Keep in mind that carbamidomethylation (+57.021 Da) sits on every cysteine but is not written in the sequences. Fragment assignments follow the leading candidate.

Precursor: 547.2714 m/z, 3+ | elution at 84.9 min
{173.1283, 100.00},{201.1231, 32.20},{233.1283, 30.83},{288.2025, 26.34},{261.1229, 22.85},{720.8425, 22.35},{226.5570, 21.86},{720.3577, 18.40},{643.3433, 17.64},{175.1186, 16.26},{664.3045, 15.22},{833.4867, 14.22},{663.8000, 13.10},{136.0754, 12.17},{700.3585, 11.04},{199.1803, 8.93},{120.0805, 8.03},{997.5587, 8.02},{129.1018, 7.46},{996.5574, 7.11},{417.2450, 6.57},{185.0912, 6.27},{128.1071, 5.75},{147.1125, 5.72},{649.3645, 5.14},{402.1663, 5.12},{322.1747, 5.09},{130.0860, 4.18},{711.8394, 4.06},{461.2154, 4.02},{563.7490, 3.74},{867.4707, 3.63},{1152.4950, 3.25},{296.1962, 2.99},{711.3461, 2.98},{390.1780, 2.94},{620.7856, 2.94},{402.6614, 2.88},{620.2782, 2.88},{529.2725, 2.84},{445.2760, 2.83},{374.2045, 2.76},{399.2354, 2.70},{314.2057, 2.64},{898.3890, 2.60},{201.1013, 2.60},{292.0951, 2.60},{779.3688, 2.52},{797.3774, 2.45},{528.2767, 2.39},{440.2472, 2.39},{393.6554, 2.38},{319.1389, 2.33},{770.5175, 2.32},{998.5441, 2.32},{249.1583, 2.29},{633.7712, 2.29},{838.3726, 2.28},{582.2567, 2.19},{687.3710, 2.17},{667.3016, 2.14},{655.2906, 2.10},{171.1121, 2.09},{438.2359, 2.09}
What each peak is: 175.1186 y1; 288.2025 y2; 417.2450 y3; 643.3433 y5; 322.1747 y5(2+); 563.7490 y9(2+); 620.2782 y10(2+); 663.8000 y11(2+); 720.3577 y12(2+); 201.1231 b2; 314.2057 b3; 399.2354 y3-H2O; 528.2767 y4-H2O; 655.2906 y11-NH3(2+); 711.3461 y12-H2O(2+); 711.8394 y12-NH3(2+); 296.1962 b3-H2O; 173.1283 a2; 620.7856 y10(2+)+i; 664.3045 y11(2+)+i
Peptide matches:
1) SILSLMDNTPEEIR + a sodium ion in place of a proton (+21.982 Da) (site open) (90%)
From protein: Ornithine carbamoyltransferase (argF, H9UC34)
Organism: Fervidobacterium pennivorans

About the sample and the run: The sample was sourced from Fervidobacterium pennivorans DSM 9078. Experimental condition: strain: DSM 9078; genome: CP003260. The peptides come from proteins digested with trypsin. Measured on Orbitrap Exploris 480.